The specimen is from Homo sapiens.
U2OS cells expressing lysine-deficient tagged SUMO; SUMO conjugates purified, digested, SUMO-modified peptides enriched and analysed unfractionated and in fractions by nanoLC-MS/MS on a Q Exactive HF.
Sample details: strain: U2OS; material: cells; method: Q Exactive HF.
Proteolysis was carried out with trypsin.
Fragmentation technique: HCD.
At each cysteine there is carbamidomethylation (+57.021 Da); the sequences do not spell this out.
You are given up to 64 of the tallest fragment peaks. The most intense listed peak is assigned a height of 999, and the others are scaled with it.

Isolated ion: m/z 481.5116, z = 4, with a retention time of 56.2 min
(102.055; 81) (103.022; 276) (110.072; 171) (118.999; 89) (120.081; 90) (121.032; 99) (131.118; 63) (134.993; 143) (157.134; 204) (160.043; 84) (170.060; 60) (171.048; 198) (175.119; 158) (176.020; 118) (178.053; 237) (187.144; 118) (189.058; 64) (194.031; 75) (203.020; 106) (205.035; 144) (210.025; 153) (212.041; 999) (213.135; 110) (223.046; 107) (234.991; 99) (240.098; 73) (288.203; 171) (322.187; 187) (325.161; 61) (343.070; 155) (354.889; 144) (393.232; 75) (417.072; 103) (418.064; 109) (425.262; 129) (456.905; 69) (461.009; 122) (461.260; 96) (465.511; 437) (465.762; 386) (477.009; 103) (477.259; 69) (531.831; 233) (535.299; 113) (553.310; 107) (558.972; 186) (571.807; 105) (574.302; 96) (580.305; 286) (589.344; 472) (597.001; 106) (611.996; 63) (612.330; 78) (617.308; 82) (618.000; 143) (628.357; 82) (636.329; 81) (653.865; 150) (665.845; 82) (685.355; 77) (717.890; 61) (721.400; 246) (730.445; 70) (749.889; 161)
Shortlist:
1. ALRM(+15.99)EEDSIRLPAHLR (very high, 99%)
Modified residues: oxidation on M4; Elemental formula: C81H139N27O25S; Calculated monoisotopic mass: 1922.0156 Da; Error: +0.9 ppm; Cleavages seen: 9 of 15; Protein match: Transcription factor ETV6 (ETV6, P41212); Taxon: Homo sapiens; Measured neutral mass: 1922.017 Da
Marked peaks: 175.119 = y1; 288.203 = y2; 425.262 = y3; 213.135 = y3(2+); 531.831 = y9(2+); 354.889 = y9(3+); 589.344 = y10(2+); 393.232 = y10(3+); 653.865 = y11(2+); 580.305 = y14(3+); 618.000 = y15(3+); 617.308 = b5; 665.845 = b11(2+); 749.889 = b13(2+); 553.310 = b5-CH4SO; 157.134 = a2; 465.511 = prec-CH4SO(4+); 477.009 = prec-H2O(4+); 477.259 = prec-NH3(4+); 322.187 = int. AHL; 102.055 = imm. E; 110.072 = imm. H; 465.762 = prec-CH4SO(4+) 13C